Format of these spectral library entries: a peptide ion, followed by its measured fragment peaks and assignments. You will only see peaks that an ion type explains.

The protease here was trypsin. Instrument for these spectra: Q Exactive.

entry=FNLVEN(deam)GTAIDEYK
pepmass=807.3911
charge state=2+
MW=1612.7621
peak_mz | rel. int. | Annotation
---: | ---: | ---:
102.056 | 14 | immonium E
120.081 | 731 | immonium F
129.103 | 96 | y1-H2O
130.086 | 44 | y1-NH3
136.076 | 138 | immonium Y
147.113 | 88 | y1
200.140 | 62 | NL-CO internal
228.134 | 53 | NL internal
229.118 | 37 | VE internal
234.125 | 75 | a2
245.095 | 140 | b2-NH3
262.119 | 999 | b2
300.156 | 19 | AID internal
310.177 | 139 | y2
345.141 | 42 | N(deam)GTA internal
375.204 | 244 | b3
408.141 | 18 | DEY internal
421.207 | 69 | y3-H2O
439.217 | 67 | y3
554.247 | 198 | y4
667.327 | 72 | y5
738.367 | 64 | y6
896.442 | 98 | y8
1011.465 | 64 | y9
1122.501 | 38 | y10-H2O
1239.571 | 62 | y11
END
ID confidence: almost certain, 99%

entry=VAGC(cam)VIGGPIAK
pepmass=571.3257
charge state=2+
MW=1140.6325
peak_mz | rel. int. | Annotation
---: | ---: | ---:
129.102 | 416 | y1-H2O
133.043 | 348 | immonium C(cam)
143.118 | 552 | a2
147.113 | 168 | y1
171.113 | 238 | b2
190.065 | 139 | GC(cam)-CO internal
218.059 | 191 | GC(cam) internal
218.150 | 330 | y2
289.097 | 245 | AGC(cam) internal
388.165 | 191 | b4
428.285 | 304 | y4
485.303 | 133 | y5
542.331 | 999 | y6
655.414 | 299 | y7
754.484 | 267 | y8
END
ID confidence: almost certain, 99%